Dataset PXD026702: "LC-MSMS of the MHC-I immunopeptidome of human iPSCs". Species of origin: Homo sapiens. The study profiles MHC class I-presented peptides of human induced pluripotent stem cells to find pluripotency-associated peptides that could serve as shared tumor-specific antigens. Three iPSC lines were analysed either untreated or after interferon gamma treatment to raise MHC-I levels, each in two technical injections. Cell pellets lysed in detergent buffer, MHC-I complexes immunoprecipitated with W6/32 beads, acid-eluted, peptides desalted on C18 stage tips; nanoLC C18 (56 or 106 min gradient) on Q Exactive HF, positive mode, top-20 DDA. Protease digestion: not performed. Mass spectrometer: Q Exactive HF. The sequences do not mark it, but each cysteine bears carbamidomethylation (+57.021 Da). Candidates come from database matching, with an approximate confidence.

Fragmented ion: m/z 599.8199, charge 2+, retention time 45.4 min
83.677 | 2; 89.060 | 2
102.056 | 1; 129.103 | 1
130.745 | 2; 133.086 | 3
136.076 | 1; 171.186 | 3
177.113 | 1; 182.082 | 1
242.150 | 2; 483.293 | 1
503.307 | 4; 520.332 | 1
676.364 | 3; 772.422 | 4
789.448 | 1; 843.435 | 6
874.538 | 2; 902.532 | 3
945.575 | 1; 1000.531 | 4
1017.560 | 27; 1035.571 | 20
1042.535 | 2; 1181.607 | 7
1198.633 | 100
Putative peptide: RHRPELIDY [near certain, 99%]
Modifications: none | Chemical formula: C53H83N17O15 | Precursor mass error: -0.2 ppm | Bond coverage: 5 of 8 | From protein: Alpha-actinin-1 (ACTN1, P12814) | Measured neutral mass: 1197.625 Da
Peak labels: [(102.06, "Imm-E"), (136.08, "Imm-Y"), (182.08, "y1"), (676.36, "b5"), (772.42, "b6-NH3"), (789.45, "b6"), (874.54, "a7"), (902.53, "b7"), (1000.53, "b8-NH3"), (1017.56, "b8"), (1042.54, "y8"), (1198.63, "precursor")]